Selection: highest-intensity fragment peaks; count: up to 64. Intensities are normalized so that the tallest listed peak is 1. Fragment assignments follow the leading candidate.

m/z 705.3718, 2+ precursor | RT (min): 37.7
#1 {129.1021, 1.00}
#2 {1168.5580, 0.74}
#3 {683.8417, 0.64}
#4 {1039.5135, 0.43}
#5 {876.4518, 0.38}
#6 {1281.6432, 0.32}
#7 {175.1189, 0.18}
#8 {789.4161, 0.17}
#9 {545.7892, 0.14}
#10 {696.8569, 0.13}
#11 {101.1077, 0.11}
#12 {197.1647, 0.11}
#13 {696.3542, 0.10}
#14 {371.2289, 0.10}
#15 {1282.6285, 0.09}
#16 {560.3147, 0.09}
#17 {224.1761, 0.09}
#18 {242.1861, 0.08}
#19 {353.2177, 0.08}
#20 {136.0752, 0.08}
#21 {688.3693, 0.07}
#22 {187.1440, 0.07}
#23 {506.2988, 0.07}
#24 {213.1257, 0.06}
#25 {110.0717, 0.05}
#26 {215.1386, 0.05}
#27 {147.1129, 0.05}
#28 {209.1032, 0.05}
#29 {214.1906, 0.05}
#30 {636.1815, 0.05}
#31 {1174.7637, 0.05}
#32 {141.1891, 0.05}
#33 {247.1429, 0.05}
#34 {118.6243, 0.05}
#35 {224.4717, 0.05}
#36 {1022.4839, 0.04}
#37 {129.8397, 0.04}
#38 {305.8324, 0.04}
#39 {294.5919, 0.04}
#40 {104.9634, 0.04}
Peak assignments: y1 at 175.1189, y5 at 560.3147, y6 at 688.3693, y7 at 789.4161, y8 at 876.4518, y9 at 1039.5135, y10 at 1168.5580, y11 at 1281.6432, b2 at 242.1861, b3 at 371.2289, y9-NH3 at 1022.4839, b2-H2O at 224.1761, b3-H2O at 353.2177, a1 at 101.1077, a2 at 214.1906, prec-NH3++ at 696.8569, immonium Y at 136.0752
Interpretation: KIEYSTQLNASR
Estimated probability: 0.99
Elemental formula: C60H100N18O21; Precursor mass error: -1.4 ppm; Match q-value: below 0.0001; Order not shown by the fragments: L8-S11

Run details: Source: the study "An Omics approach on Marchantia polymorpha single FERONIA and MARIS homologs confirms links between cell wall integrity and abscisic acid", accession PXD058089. Source species: Marchantia polymorpha. Sample conditions: run type: fraction series; material: thallus with rhizoids; pooled conditions: Tak-1, Tak-2, Mpfer-1, Mpmri-1; extract: strong cation exchange fractionation; fraction: SCX fraction 8. Enzyme used for proteolysis: trypsin. MS instrument: Q Exactive Plus | fragmentation: HCD.